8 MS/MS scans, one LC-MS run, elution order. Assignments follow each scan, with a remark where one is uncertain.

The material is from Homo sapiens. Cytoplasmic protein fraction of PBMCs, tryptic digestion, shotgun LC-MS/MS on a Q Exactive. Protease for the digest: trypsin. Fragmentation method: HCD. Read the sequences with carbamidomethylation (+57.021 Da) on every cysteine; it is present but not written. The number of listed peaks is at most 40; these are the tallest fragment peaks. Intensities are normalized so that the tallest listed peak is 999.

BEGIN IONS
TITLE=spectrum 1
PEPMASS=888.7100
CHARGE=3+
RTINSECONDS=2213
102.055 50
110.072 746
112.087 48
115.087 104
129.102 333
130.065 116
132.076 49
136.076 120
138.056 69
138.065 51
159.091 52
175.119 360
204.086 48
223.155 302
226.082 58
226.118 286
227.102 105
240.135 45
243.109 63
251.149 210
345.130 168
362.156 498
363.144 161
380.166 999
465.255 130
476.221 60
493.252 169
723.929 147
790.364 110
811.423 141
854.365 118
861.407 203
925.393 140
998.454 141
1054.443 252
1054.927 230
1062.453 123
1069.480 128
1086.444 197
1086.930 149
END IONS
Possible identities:
- NQHIPQYCGSCWAHASTSAM[Oxidation]ADR | 90%
Molecular formula: C109H162N36O37S3
Protein: Cathepsin Z (CTSZ, Q9UBR2)
Protein positions: 82-104
Peak assignments: 380.166 [b3], 110.072 [imm H], 362.156 [b3-H2O], 175.119 [y1], 223.155 [HI-CO internal], 226.118 [PQ internal], 1054.443 [y19-CH4SO++], 251.149 [HI internal], 861.407 [y9-CH4SO], 1086.444 [y19++], 493.252 [b4], 363.144 [b3-NH3], 925.393 [y9], 465.255 [a4], 1062.453 [y10], 136.076 [imm Y], 854.365 [y8], 790.364 [y8-CH4SO], 243.109 [b2], 476.221 [b4-NH3], 226.082 [b2-NH3], 159.091 [imm W], 112.087 [imm R-NH3]

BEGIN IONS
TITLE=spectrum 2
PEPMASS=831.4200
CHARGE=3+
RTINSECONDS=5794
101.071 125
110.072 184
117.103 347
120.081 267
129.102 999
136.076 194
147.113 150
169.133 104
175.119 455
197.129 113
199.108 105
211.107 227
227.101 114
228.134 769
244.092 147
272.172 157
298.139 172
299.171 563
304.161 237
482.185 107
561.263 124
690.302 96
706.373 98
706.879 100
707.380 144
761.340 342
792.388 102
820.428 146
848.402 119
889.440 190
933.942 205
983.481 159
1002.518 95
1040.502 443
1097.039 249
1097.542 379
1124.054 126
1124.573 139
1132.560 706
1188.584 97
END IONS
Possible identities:
- VQAINVSSRFEEEIKAEQEER with an M+1 precursor | 90%
Molecular formula: C105H171N31O39
Protein: EF-hand domain-containing protein D2 (EFHD2, Q96C19)
Protein positions: 198-218
Peak assignments: 228.134 [b2], 1132.560 [y19++], 299.171 [b3], 175.119 [y1], 1040.502 [y17++], 1097.542 [y18++ isotope], 761.340 [y6], 120.081 [imm F], 1097.039 [y18++], 304.161 [y2], 211.107 [b2-NH3], 933.942 [y15++], 889.440 [y7], 983.481 [y16++], 1124.054 [y19-NH3++], 101.071 [imm Q], 561.263 [y4], 690.302 [y5], 1002.518 [y8]

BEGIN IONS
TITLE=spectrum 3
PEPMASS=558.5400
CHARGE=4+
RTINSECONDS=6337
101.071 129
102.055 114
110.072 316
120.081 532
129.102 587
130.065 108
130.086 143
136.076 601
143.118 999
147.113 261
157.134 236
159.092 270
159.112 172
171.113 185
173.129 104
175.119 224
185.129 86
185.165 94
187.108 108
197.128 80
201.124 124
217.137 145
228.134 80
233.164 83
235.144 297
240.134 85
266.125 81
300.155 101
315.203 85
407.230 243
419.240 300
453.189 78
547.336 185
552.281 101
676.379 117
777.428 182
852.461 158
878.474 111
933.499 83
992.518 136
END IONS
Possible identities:
- GIWEHQFLVQNTTEKPFR with an M+1 precursor | 85%
Molecular formula: C103H152N28O28
Protein: Serpin B10 (SERPINB10, P48595)
Protein positions: 191-208
Peak assignments: 143.118 [a2], 120.081 [imm F], 110.072 [imm H], 419.240 [y3], 159.092 [imm W], 175.119 [y1], 171.113 [b2], 547.336 [y4], 777.428 [y6], 992.518 [y8], 101.071 [imm Q], 676.379 [y5], 102.055 [imm E], 878.474 [y7], 552.281 [y9-NH3++], 266.125 [HQ internal], 228.134 [VQ internal], 453.189 [WEH internal]

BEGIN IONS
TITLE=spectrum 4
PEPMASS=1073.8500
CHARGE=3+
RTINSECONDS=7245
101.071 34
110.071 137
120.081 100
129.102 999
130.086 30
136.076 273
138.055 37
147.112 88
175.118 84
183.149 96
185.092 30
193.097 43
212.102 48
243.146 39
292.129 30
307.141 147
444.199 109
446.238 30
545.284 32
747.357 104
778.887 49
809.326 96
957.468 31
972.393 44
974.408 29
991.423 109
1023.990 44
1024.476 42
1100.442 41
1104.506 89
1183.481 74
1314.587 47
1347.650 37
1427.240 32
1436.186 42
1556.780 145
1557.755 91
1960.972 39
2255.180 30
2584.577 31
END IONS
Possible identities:
- GYKPPDEGPSEYQ[Deamidated]TIPLNKIEDFGVHCK | 80%
- GYKPPDEGPSEYQTIPLN[Deamidated]KIEDFGVHCK | 5%
Protein: COP9 signalosome complex subunit 5 (COPS5, Q92905)
Protein positions: 192-219
Peak assignments for the first candidate: 129.102 [y1-H2O], 136.076 [imm Y], 307.141 [y2], 1556.780 [y13], 110.071 [imm H], 444.199 [y3], 991.423 [y8], 747.357 [y6], 120.081 [imm F], 1104.506 [y9], 147.112 [y1], 778.887 [y13++], 193.097 [a2], 243.146 [NK internal], 446.238 [b4], 185.092 [PS internal], 130.086 [y1-NH3]

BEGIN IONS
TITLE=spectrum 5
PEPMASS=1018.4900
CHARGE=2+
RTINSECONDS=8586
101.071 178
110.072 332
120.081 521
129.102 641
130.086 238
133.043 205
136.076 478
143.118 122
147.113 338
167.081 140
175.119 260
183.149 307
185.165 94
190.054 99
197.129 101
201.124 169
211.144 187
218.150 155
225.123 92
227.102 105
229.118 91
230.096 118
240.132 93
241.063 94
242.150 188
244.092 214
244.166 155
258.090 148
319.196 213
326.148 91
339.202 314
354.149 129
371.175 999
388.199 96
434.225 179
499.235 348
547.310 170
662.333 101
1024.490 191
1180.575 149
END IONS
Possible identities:
- CPIQLN[Deamidated]EGVSFQDLDTAK | 60%
- CPIQLNEGVSFQDLDTAK with an M+1 precursor | 35%
Protein: RAB7A-interacting MON1-CCZ1 complex subunit 1 (RIMOC1, A6NDU8)
Protein positions: 179-196
Peak assignments for the first candidate: 371.175 [b3], 129.102 [y1-H2O], 120.081 [imm F], 499.235 [b4], 147.113 [y1], 339.202 [PIQ internal], 183.149 [PI-CO internal], 130.086 [y1-NH3], 244.092 [QD internal], 319.196 [y3], 133.043 [a1], 1024.490 [y9], 242.150 [IQ internal], 211.144 [PI internal], 434.225 [y4], 101.071 [imm Q], 547.310 [y5], 201.124 [y2-NH3], 218.150 [y2], 1180.575 [y11], 258.090 [b2], 230.096 [a2], 662.333 [y6], 229.118 [LN[Deamidated] internal]

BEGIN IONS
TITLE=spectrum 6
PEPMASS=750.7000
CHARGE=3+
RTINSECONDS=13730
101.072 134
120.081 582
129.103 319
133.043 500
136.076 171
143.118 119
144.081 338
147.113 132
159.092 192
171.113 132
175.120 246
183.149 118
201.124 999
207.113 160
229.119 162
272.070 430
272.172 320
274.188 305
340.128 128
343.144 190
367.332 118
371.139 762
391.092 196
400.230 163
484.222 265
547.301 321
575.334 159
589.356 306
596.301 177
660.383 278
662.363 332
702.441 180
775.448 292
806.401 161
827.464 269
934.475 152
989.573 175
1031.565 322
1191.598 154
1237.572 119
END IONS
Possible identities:
- CQVLLSNPTSGCSWLFQPR | 90%
Molecular formula: C98H152N28O29S2
Protein: T-cell surface glycoprotein CD8 alpha chain (CD8A, P01732)
Protein positions: 43-61
Peak assignments: 371.139 [b3-NH3], 120.081 [imm F], 133.043 [a1], 272.070 [b2-NH3], 547.301 [y4], 272.172 [y2], 660.383 [y5], 484.222 [b4-NH3], 175.120 [y1], 159.092 [imm W], 400.230 [y3], 101.072 [imm Q], 1237.572 [y10]
Further peaks fit a co-eluting peptide: SFAQAVACAEAGVTLISPFVGR [z=3] - 575.334 [y5], 662.363 [y6], 775.448 [y7], 989.573 [y9]

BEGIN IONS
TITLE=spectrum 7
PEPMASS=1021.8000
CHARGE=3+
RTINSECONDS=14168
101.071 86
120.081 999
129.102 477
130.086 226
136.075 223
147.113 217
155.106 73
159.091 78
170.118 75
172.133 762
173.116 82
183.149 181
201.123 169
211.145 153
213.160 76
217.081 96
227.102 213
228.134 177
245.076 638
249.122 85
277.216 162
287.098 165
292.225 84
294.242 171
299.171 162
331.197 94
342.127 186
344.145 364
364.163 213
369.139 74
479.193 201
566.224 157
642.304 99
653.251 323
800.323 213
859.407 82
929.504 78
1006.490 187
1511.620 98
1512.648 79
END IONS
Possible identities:
- DEVVQAVLDSTTFFPEDEQLFSSN[Deamidated]GCK | 90%
Molecular formula: C133H199N31O50S
Protein: Torsin-2A (TOR2A, Q5JU69)
Protein positions: 285-311
Peak assignments: 120.081 [imm F], 245.076 [b2], 129.102 [y1-H2O], 344.145 [b3], 653.251 [y6], 130.086 [y1-NH3], 147.113 [y1], 364.163 [y3], 800.323 [y7], 227.102 [PE internal], 479.193 [y4], 342.127 [PED internal], 228.134 [VQ internal], 299.171 [VQA internal], 566.224 [y5], 642.304 [b6], 1511.620 [y13], 217.081 [a2], 101.071 [imm Q], 249.122 [TF internal], 213.160 [VL internal]

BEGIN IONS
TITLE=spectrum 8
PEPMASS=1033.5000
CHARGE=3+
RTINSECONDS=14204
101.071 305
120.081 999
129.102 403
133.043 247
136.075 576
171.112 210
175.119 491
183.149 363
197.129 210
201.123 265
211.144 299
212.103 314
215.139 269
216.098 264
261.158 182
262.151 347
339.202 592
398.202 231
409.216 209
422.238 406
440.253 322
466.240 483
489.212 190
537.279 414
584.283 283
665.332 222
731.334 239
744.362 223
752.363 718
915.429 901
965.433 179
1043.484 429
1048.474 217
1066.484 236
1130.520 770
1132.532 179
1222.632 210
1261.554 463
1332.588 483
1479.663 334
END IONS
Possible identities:
- AGTCVLEYATPLQTLFAMSQYSQAGFSR with an M+1 precursor | 90%
Molecular formula: C137H209N35O43S2
Protein: Stimulator of interferon genes protein (STING1, Q86WV6)
Protein positions: 254-281
Peak assignments: 120.081 [imm F], 915.429 [y8], 1130.520 [y10], 752.363 [y7], 339.202 [PLQ internal], 136.075 [imm Y], 175.119 [y1], 466.240 [y4], 1332.588 [y12], 1261.554 [y11], 1043.484 [y9], 537.279 [y5], 183.149 [PL-CO internal], 262.151 [y2], 1479.663 [y13], 212.103 [b3-H2O], 101.071 [a2], 211.144 [PL internal], 584.283 [b6-H2O], 215.139 [TL internal], 216.098 [SQ internal], 133.043 [imm C(cam)], 731.334 [b7], 1066.484 [b10], 665.332 [y6], 1048.474 [b10-H2O], 197.129 [TL-H2O internal], 409.216 [y3], 489.212 [b5], 261.158 [LF internal], 965.433 [b9]